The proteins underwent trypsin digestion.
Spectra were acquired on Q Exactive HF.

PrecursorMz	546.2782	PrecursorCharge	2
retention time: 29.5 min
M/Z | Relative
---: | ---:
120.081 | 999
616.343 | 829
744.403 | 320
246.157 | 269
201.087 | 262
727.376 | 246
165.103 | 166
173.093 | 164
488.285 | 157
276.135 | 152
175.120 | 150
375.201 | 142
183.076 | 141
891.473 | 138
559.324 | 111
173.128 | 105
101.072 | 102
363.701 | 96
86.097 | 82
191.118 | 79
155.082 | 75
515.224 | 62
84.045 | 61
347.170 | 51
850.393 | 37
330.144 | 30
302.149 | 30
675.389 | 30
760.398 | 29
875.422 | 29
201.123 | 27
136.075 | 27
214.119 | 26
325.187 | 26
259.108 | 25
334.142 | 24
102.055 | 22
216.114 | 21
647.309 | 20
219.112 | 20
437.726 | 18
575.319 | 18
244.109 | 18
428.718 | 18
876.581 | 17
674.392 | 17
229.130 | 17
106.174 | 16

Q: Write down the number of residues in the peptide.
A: Residues: 10.

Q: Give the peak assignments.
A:
mz,ion
175.120,y1 +R
246.157,y2 +A
375.201,y3 +E
488.285,y4 +I
559.324,y5 +A
616.343,y6 +G
744.403,y7 +Q
891.473,y8 +F
201.087,b2 +EA
229.130,y2-NH3
727.376,y7-NH3
363.701,y7-H2O++
437.726,y8-NH3++
183.076,b2-H2O
330.144,b3-H2O
515.224,b5-H2O
102.055,a1
173.093,a2
191.118,internal AF-CO
219.112,internal AF
276.135,internal FQ
84.045,E-H2O immonium
86.097,L/I immonium
101.072,Q immonium
120.081,F immonium

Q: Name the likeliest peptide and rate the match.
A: EAFQGAIEAR (99%)

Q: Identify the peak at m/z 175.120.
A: The signal at m/z 175.120 corresponds to y1, namely the last residue (R), charge 1+.